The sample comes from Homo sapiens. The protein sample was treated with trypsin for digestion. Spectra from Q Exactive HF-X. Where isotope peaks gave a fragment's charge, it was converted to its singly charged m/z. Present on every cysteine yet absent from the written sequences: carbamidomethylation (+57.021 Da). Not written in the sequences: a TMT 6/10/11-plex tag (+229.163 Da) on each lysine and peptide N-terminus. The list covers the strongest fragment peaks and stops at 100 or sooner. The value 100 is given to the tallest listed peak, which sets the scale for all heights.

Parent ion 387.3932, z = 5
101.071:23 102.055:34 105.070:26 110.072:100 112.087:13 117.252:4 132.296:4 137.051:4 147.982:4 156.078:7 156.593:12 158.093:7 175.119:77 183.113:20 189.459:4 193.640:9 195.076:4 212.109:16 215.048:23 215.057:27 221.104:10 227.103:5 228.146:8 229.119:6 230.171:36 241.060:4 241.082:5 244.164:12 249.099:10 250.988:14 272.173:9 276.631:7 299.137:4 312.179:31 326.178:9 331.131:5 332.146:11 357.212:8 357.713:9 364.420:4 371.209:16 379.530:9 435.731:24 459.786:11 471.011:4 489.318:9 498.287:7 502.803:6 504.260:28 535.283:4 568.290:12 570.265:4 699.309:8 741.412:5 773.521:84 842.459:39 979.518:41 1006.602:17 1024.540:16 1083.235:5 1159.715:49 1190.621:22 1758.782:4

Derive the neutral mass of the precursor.
In daltons, 1931.930, from (m/z − 1.00728) × 5.

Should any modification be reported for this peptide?
No reportable modification.

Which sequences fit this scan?
REPEEHQVEEEHR (high, 99%)

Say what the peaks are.
y1 (175.12) | y2 (312.18) | y2²⁺ (156.59) | y4 (570.27) | y5 (699.31) | b1²⁺ (193.64) | b4 (741.41) | b4²⁺ (371.21) | b5²⁺ (435.73) | b6²⁺ (504.26) | b7²⁺ (568.29) | y1-NH3 (158.09) | y3-H2O²⁺ (212.11) | y4-H2O²⁺ (276.63) | b2-NH3 (498.29) | Q immonium (101.07) | E immonium (102.06) | H immonium (110.07) | R-NH3 immonium (112.09) | intact tag (230.17)

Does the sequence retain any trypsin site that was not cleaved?
The enzyme failed to cut after R1, giving a count of 1.